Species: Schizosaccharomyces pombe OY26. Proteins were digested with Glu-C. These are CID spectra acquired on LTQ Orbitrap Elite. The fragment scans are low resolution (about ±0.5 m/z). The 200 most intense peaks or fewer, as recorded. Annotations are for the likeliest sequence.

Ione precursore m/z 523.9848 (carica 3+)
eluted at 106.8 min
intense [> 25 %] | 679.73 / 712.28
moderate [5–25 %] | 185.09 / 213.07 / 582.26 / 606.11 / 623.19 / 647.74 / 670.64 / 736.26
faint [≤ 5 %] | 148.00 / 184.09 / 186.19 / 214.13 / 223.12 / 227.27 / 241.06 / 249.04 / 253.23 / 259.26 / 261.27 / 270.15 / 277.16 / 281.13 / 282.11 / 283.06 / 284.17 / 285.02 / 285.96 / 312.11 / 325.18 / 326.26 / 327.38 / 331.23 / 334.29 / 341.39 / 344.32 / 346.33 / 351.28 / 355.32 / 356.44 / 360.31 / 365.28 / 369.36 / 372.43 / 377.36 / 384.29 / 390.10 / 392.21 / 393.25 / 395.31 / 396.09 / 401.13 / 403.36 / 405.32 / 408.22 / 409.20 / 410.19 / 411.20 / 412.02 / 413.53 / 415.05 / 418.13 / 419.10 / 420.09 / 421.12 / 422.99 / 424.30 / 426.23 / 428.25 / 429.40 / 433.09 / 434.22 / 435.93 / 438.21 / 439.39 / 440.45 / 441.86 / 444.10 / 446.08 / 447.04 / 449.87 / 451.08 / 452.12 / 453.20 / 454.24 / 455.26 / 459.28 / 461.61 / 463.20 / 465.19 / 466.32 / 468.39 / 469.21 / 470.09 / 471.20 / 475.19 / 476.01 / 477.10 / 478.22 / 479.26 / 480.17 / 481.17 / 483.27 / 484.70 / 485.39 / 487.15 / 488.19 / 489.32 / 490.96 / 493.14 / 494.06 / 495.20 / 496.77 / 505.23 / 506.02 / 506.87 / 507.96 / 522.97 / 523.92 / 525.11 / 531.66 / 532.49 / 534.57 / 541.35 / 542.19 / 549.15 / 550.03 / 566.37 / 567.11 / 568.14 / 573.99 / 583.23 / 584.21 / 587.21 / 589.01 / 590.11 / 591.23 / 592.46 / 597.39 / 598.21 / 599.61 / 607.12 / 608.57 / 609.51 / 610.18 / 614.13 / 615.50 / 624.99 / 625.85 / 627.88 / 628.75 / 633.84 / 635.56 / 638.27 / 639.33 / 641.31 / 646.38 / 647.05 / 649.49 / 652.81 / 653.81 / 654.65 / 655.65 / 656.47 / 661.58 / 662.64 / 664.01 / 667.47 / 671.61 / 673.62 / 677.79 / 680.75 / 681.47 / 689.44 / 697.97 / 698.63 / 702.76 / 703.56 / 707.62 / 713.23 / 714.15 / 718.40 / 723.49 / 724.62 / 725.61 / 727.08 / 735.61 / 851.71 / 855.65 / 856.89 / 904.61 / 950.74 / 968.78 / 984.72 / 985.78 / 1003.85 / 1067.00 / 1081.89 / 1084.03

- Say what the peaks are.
  566.37: y9^2+ | 623.19: y10^2+ | 679.73: y11^2+ | 736.26: y12^2+ | 213.07: b2 | 326.26: b3 | 582.26: b10^2+ | 647.74: b11^2+ | 712.28: b12^2+ | 670.64: y11-H2O^2+ | 727.08: y12-H2O^2+ | 185.09: a2

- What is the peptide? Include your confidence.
  VLILKVLRQVMEE (99%)

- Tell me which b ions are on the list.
  b2, b3, b10, b11 and b12.

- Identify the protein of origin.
  Probable proteasome subunit alpha type-5 (pup2, Q9UT97), residues 197 to 209.

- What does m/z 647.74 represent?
  m/z 647.74 is due to b11^2+, that is, the first 11 residues (VLILKVLRQVM), charge 2+.